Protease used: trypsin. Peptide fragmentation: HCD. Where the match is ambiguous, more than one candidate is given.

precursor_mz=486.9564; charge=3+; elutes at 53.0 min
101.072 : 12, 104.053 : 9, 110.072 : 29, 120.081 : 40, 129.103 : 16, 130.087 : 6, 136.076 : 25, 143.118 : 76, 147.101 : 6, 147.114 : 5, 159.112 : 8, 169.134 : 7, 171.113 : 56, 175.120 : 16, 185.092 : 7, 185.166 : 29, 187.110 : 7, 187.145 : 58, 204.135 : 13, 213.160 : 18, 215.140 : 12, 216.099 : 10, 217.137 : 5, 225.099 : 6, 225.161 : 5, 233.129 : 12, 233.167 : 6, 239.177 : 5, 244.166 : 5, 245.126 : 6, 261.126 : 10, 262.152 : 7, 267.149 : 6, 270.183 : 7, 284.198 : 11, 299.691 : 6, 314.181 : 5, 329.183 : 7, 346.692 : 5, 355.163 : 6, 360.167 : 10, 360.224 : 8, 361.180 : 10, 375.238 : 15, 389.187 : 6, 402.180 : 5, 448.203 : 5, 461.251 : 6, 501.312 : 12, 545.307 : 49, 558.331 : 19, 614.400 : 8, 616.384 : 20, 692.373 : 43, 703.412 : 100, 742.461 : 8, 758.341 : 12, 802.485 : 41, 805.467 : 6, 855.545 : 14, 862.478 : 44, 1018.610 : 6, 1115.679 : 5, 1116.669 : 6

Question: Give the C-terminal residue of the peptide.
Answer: R, that is, arginine.

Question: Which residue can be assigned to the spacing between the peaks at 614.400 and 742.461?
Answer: Between the peaks lies a gap of 128.061, matching glutamine (Q), for which the residue mass is 128.059.

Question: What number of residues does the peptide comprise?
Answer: 12 amino acid residues.

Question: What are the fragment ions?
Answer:
m/z 175.120: y1+ +R
m/z 501.312: y4+ +TKP
m/z 614.400: y5+ +L
m/z 742.461: y6+ +Q
m/z 855.545: y7+ +L
m/z 1018.610: y8+ +Y
m/z 558.331: y9++ +P
m/z 213.160: b2+ +VI
m/z 185.166: a2+
m/z 101.072: imm. Q
m/z 104.053: imm. M
m/z 136.076: imm. Y

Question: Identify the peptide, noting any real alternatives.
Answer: VIMPYLQLTKPR
Conf.: confident, 99%

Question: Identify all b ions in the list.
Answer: b2.

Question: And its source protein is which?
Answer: Protoheme IX farnesyltransferase, mitochondrial (COX10, P21592), residues 145 to 156.

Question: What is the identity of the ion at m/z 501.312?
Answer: At m/z 501.312: y4+, corresponding to the last 4 residues (TKPR), charge 1+.